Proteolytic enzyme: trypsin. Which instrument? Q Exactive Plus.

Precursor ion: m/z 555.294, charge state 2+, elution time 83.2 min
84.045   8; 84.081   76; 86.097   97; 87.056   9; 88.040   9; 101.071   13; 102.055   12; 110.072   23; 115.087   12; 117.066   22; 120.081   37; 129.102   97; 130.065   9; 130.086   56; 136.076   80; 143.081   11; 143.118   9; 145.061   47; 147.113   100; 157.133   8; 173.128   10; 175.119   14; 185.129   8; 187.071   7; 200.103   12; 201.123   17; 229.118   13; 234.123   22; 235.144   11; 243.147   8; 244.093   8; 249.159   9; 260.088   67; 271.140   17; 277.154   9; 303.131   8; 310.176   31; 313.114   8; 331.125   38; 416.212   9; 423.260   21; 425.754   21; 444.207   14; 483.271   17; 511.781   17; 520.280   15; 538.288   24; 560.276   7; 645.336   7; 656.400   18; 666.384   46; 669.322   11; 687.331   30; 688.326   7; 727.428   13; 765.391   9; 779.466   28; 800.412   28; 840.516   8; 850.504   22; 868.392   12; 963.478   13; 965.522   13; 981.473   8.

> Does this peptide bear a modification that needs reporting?
No, none.

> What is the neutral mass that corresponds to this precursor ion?
1108.573 Da, obtained as 2 × (m/z − 1.00728).

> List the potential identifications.
  SGDALKDLYK - 99%

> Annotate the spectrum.
147.11  y1+
86.10  L/I immonium
129.10  y1-H2O+
136.08  Y immonium
84.08  K-NH3 immonium
260.09  b3+
130.09  y1-NH3+
145.06  b2+
666.38  y5+
331.13  b4+
310.18  y2+
687.33  b7+
779.47  y6+
800.41  b8+
538.29  y4+
850.50  y7+
117.07  a2+
425.75  y7++
423.26  y3+
201.12  internal DL-CO
483.27  y8++
511.78  y9++
520.28  y4-H2O+
444.21  b5+
963.48  b9+
965.52  y8+
229.12  internal DL
669.32  b7-H2O+
88.04  D immonium
249.16  internal LY-CO
277.15  internal LY
416.21  a5+
313.11  b4-H2O+
157.13  internal AL-CO
303.13  a4+
244.09  internal GDA
185.13  internal AL
187.07  internal DA

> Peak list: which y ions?
y1, y2, y3, y4, y5, y6, y7, y8 and y9.

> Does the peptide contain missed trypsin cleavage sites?
The chain stayed uncut after K6, which makes 1.

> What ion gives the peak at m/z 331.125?
The peak at m/z 331.125 comes from b4+, that is, the first 4 residues (SGDA), charge 1+.

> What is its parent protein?
Bifunctional enolase 2/transcriptional activator (ENO2, P25696), residues 279 to 288; number of other genes with the same peptide: 3.